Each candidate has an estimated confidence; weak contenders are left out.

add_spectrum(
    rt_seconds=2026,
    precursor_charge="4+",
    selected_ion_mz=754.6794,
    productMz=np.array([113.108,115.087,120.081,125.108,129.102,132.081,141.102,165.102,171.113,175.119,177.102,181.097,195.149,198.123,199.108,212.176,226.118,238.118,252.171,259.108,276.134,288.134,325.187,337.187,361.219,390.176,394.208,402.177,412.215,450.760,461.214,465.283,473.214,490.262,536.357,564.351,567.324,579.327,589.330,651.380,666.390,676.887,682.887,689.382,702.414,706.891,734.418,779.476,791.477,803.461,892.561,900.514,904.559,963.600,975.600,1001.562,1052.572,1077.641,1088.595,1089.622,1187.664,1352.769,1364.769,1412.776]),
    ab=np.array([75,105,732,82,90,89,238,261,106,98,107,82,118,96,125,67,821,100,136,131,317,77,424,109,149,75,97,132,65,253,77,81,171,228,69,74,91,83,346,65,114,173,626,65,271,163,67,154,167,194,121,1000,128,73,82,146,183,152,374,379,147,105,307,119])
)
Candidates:
* FQNALLVRYTK[Acetyl]KVPQVSTPTLVEVSR, 60%
* FQNALLVRYTKK[Acetyl]VPQVSTPTLVEVSR, 30%
Too few site-determining ions to place the modification firmly.
From protein: Albumin (ALB, P02768)
What each peak is (top candidate): 120.08: imm F, 171.11: internal TP-CO, 175.12: y1+, 181.10: internal TP-H2O, 198.12: internal PQ-CO, 199.11: internal TP, 226.12: internal PQ, 259.11: b2-NH3+, 276.13: b2+, 325.19: internal VPQ, 361.22: y3+, 390.18: b3+, 450.76: y8++, 461.21: b4+, 490.26: y4+, 589.33: y5+, 702.41: y6+, 706.89: y13++, 803.46: y7+, 900.51: y8+, 1001.56: y9+, 1088.60: y10+, 1187.66: y11+, 1412.78: y13+

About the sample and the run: The sample derives from Homo sapiens. The sample: material: breast tissue section, tumor-distant; clinical group: breast adenocarcinoma; method: label-free LC-MS/MS, Q Exactive. Protein digestion was performed with trypsin. For these spectra the fragmentation method was HCD.